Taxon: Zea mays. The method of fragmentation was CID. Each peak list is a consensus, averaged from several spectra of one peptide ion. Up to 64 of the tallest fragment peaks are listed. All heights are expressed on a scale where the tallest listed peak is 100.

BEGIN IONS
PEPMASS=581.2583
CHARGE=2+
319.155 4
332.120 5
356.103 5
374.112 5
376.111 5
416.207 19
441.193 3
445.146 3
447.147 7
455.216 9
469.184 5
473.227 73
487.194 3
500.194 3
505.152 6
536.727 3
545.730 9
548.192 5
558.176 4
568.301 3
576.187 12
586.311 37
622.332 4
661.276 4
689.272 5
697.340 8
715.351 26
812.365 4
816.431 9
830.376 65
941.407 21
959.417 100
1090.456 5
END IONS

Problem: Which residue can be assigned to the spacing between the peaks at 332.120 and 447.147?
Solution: The two peaks differ by 115.027; this matches aspartate (D), residue mass 115.027.

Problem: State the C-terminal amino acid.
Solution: Lysine (K)

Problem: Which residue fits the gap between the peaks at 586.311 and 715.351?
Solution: Gap: 129.040 | Match: glutamate (E) | Residue mass: 129.043

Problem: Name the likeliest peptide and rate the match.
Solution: AMEDEIGPDGK
Chance of being right: 0.99

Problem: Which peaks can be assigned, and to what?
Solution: 319.155 is y3, 416.207 is y4, 473.227 is y5, 586.311 is y6, 715.351 is y7, 830.376 is y8, 959.417 is y9, 1090.456 is y10, 545.730 is y10^2+, 332.120 is b3, 447.147 is b4, 576.187 is b5, 689.272 is b6, 455.216 is y5-H2O, 568.301 is y6-H2O, 697.340 is y7-H2O, 812.365 is y8-H2O, 941.407 is y9-H2O, 536.727 is y10-H2O^2+, 558.176 is b5-H2O, 548.192 is a5, 661.276 is a6, 356.103 is int(EDE-H2O), 374.112 is int(EDE), 376.111 is int(MED), 487.194 is int(EDEI), 505.152 is int(MEDE)

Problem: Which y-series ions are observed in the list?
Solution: y3, y4, y5, y6, y7, y8, y9 and y10.

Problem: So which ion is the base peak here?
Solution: m/z 959.417 is labelled y9, which refers to the last 9 residues (EDEIGPDGK), charge 1+.

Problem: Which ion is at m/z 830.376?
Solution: The identity of the m/z 830.376 peak is y8: the last 8 residues (DEIGPDGK), charge 1+.

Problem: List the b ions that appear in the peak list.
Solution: b3, b4, b5 and b6.